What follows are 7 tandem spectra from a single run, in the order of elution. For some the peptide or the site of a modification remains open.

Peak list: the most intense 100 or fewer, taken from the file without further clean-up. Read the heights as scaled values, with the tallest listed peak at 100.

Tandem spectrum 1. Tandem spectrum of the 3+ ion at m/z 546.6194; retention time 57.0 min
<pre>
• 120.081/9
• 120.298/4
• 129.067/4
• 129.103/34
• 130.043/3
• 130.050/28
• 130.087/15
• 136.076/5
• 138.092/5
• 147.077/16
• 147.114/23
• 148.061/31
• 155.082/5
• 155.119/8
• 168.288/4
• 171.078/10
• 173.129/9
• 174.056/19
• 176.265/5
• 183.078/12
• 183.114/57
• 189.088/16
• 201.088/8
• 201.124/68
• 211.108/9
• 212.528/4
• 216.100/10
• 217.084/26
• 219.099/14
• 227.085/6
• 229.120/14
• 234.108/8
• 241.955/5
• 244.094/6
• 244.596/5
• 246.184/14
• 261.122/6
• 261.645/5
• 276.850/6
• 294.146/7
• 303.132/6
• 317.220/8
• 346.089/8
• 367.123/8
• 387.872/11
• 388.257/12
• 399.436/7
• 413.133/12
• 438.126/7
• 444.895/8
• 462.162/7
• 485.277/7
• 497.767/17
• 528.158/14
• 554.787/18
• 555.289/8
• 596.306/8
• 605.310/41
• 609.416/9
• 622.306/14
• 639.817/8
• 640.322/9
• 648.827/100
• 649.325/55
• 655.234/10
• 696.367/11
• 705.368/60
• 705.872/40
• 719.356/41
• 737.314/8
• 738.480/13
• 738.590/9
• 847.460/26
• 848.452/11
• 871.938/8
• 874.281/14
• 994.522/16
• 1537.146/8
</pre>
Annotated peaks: [(147.114, "y1"), (246.184, "y2"), (317.220, "y3"), (388.257, "y4"), (719.356, "y7"), (847.460, "y8"), (994.522, "y9"), (497.767, "y9(2+)"), (554.787, "y10(2+)"), (605.310, "y11(2+)"), (648.827, "y12(2+)"), (705.368, "y13(2+)"), (229.120, "b2"), (129.103, "y1-18"), (130.087, "y1-17"), (596.306, "y11-18(2+)"), (639.817, "y12-18(2+)"), (640.322, "y12-17(2+)"), (696.367, "y13-18(2+)"), (211.108, "b2-18"), (201.124, "a2"), (171.078, "internal ST-18"), (183.078, "internal EA-18"), (189.088, "internal ST"), (201.088, "internal EA"), (216.100, "internal TN"), (217.084, "internal SE"), (303.132, "internal STN"), (120.081, "imm. F"), (555.289, "y10(2+) iso1"), (649.325, "y12(2+) iso1"), (705.872, "y13(2+) iso1")]
Putative IDs:
- EVLSTNFKDSEAAVK - 99%
Molecular formula: C71H116N18O26
Backbone bonds with an ion: 11 of 14
Precursor neutral mass: 1636.836 Da

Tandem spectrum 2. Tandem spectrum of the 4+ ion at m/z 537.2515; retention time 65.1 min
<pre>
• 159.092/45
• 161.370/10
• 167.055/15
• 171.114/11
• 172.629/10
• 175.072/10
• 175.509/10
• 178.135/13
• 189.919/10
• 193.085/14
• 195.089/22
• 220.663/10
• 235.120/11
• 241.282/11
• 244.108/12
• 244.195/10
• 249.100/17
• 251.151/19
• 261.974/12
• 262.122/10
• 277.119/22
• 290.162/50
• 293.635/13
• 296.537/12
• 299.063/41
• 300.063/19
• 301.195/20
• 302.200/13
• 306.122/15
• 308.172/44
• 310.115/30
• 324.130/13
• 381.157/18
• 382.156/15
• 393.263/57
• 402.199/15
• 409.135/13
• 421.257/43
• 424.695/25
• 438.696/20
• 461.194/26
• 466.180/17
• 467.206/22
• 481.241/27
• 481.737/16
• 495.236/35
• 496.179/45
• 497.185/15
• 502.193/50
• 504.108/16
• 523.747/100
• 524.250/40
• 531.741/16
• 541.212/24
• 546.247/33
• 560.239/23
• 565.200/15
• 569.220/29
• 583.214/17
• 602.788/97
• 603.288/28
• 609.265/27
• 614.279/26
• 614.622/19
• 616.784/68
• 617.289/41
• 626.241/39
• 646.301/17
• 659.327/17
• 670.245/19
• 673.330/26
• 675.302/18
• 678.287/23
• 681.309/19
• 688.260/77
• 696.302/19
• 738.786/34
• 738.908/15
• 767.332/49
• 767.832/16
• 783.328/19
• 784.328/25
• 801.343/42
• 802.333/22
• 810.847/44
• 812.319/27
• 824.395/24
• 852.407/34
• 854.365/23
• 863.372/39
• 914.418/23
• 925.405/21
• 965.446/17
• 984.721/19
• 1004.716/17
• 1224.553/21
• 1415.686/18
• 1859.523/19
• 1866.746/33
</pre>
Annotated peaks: [(193.085, "y2"), (502.193, "y5"), (688.260, "y7"), (801.343, "y8"), (914.418, "y9"), (171.114, "b2"), (852.407, "b8"), (495.236, "b9(2+)"), (523.747, "b10(2+)"), (616.784, "b11(2+)"), (673.330, "b12(2+)"), (175.072, "y2-18"), (670.245, "y7-18"), (783.328, "y8-18"), (306.122, "internal GEH-18"), (310.115, "internal HGD"), (324.130, "internal GEH"), (159.092, "imm. W"), (524.250, "b10(2+) iso1"), (617.289, "b11(2+) iso1")]
Putative IDs:
- LGVHPTSC(cam)HGWIIGEHGDSS - 90%
Molecular formula: C92H136N28O30S
Backbone bonds with an ion: 9 of 19
Precursor neutral mass: 2144.977 Da

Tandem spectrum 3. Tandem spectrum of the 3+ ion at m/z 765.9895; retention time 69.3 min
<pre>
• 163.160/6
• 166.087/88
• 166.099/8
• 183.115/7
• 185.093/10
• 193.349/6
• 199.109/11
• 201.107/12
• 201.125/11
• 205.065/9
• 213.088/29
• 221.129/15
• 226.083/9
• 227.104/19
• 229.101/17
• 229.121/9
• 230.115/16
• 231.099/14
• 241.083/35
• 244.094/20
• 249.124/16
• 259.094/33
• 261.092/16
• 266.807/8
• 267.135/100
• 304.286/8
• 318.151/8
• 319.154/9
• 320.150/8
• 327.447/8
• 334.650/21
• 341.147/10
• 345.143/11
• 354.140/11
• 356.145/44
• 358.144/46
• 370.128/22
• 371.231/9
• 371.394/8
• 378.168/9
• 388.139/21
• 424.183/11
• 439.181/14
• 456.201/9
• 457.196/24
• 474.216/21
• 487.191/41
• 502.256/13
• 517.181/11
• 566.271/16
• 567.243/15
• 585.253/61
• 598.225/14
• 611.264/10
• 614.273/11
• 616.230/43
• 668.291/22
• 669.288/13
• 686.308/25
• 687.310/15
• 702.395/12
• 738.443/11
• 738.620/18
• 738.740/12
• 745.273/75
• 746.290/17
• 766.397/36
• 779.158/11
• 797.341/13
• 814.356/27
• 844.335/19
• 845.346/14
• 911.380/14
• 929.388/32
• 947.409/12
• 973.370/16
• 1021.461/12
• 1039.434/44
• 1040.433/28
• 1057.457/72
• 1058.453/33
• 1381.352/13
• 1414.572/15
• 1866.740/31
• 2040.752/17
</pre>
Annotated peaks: [(166.087, "y1"), (267.135, "y2"), (227.104, "b2"), (356.145, "b3"), (457.196, "b4"), (585.253, "b5"), (686.308, "b6"), (814.356, "b7"), (929.388, "b8"), (1057.457, "b9"), (1414.572, "b12"), (249.124, "y2-18"), (378.168, "y3-18"), (439.181, "b4-18"), (567.243, "b5-18"), (668.291, "b6-18"), (797.341, "b7-17"), (911.380, "b8-18"), (1039.434, "b9-18"), (199.109, "a2"), (201.107, "internal PM-28"), (201.125, "internal EV-28"), (213.088, "internal ET-18"), (229.101, "internal PM"), (229.121, "internal EV"), (230.115, "internal TQ"), (231.099, "internal ET"), (241.083, "internal EE-18"), (244.094, "internal QD"), (259.094, "internal EE"), (261.092, "internal ME"), (341.147, "internal DQP"), (345.143, "internal TQD"), (358.144, "internal PME"), (370.128, "internal EEE-18"), (388.139, "internal EEE"), (487.191, "internal PMEE"), (517.181, "internal EEEE"), (616.230, "internal PMEEE"), (745.273, "internal PMEEEE"), (687.310, "b6 iso1"), (1040.433, "b9-18 iso1"), (1058.453, "b9 iso1")]
Putative IDs:
- PEETQTQDQPMEEEEVETF - 99%
Molecular formula: C95H142N22O42S
Backbone bonds with an ion: 11 of 18
Precursor neutral mass: 2294.947 Da

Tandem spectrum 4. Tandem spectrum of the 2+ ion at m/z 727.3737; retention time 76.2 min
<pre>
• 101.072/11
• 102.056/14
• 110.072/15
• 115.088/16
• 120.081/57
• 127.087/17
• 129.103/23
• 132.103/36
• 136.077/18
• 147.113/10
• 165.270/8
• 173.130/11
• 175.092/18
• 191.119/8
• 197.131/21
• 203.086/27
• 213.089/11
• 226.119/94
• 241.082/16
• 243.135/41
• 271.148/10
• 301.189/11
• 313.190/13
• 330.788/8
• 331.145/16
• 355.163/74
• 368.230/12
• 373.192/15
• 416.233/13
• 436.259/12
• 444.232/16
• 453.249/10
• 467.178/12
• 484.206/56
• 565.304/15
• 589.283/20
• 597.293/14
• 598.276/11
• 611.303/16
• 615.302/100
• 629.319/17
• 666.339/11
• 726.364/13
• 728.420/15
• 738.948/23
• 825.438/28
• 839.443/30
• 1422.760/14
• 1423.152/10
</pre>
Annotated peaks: [(132.103, "y1"), (615.302, "y5"), (825.438, "y7"), (203.086, "b2"), (331.145, "b4"), (444.232, "b5"), (629.319, "b7"), (839.443, "b9"), (243.135, "y2-18"), (597.293, "y5-18"), (598.276, "y5-17"), (611.303, "b7-18"), (175.092, "a2"), (416.233, "a5"), (355.163, "internal PQE"), (373.192, "internal MAGL"), (436.259, "internal QPLP"), (484.206, "internal PQEE"), (565.304, "internal PLPQE"), (101.072, "imm. Q"), (102.056, "imm. E")]
Putative IDs:
- AMAGLGQPLPQEEL - 90%
Molecular formula: C63H104N16O21S
Backbone bonds with an ion: 6 of 13
Precursor neutral mass: 1452.733 Da

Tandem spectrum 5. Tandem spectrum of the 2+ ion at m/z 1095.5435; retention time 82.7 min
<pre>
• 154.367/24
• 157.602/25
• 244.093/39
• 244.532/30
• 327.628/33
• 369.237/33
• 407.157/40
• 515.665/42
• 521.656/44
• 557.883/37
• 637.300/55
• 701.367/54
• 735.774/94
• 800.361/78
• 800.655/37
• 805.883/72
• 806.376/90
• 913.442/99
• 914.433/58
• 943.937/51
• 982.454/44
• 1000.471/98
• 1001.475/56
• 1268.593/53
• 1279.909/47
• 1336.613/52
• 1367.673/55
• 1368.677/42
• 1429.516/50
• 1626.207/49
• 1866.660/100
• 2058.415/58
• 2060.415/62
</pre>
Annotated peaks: [(637.300, "b6"), (800.361, "b7"), (913.442, "b8"), (1000.471, "b9"), (1268.593, "b12"), (1367.673, "b13"), (805.883, "b15(2+)"), (943.937, "b17(2+)"), (982.454, "b9-18"), (407.157, "internal NEY"), (1001.475, "b9 iso1"), (1368.677, "b13 iso1")]
Putative IDs:
- SPDSLHYISPNGVNEYLTAL - 60%
- SPDSLHYISPNGVNEYLTAI - 30%
These differ only by I and L, which have the same mass.
Precursor neutral mass: 2189.072 Da

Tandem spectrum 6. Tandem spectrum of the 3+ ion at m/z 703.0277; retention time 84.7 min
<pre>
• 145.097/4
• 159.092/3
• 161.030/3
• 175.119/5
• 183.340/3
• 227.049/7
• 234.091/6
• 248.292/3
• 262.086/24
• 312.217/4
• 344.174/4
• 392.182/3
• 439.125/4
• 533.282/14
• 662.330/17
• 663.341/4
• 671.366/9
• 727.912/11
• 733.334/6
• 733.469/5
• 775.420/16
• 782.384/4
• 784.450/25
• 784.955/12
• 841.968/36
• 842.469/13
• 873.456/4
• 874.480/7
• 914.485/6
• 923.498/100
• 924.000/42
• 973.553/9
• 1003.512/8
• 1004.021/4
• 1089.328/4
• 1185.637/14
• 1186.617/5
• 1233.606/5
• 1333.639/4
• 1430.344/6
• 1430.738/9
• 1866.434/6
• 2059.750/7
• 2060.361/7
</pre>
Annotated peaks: [(175.119, "y1"), (533.282, "y4"), (662.330, "y5"), (775.420, "y6"), (874.480, "y7"), (973.553, "y8"), (1185.637, "y10"), (671.366, "y11(2+)"), (727.912, "y12(2+)"), (784.450, "y13(2+)"), (841.968, "y14(2+)"), (923.498, "y15(2+)"), (1003.512, "y16(2+)"), (262.086, "b2"), (1233.606, "b10"), (344.174, "y2-17"), (914.485, "y15-18(2+)"), (234.091, "a2"), (392.182, "internal YDL"), (159.092, "imm. W"), (784.955, "y13(2+) iso1"), (842.469, "y14(2+) iso1"), (924.000, "y15(2+) iso1"), (1004.021, "y16(2+) iso1")]
Putative IDs:
- TC(cam)YDLLRPDVVLETAWR - 99%
Molecular formula: C94H147N25O28S
Backbone bonds with an ion: 13 of 16
Precursor neutral mass: 2106.061 Da

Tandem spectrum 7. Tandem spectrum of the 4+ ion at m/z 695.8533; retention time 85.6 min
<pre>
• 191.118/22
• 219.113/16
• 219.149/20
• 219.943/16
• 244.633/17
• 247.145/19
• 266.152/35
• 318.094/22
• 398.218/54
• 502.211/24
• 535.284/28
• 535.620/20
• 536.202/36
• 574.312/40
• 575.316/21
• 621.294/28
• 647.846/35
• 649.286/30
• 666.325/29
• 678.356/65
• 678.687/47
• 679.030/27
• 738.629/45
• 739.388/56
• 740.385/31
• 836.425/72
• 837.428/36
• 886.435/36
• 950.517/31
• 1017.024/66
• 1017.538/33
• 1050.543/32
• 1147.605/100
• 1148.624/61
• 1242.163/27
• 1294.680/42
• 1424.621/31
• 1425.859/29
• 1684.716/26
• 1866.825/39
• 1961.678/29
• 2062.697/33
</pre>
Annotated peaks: [(398.218, "y3"), (535.284, "y4"), (666.325, "y5"), (836.425, "y7"), (1050.543, "y9"), (1147.605, "y10"), (574.312, "y10(2+)"), (1294.680, "y11"), (647.846, "y11(2+)"), (1017.024, "y18(2+)"), (678.356, "y18(3+)"), (219.113, "b2"), (536.202, "b5"), (649.286, "b6"), (191.118, "a2"), (621.294, "a6"), (219.149, "internal VF-28"), (247.145, "internal VF"), (266.152, "internal PPA"), (318.094, "internal DSD"), (678.687, "y18(3+) iso1"), (837.428, "y7 iso1")]
Putative IDs:
- FADSDIVPPASTWVFPTLGIMHHNK - 90%
Molecular formula: C129H190N32O35S
Backbone bonds with an ion: 11 of 24
Precursor neutral mass: 2779.384 Da

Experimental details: The sample: organism: Schmidingerella; strain: SPMC 176; material: shells; medium: artificial seawater with f/2 medium, fed Heterocapsa triquetra and Isochrysis galbana; extract: proteinase K then trypsin digest. For digestion, trypsin was used. Fragmentation by HCD; spectra measured on Q Exactive.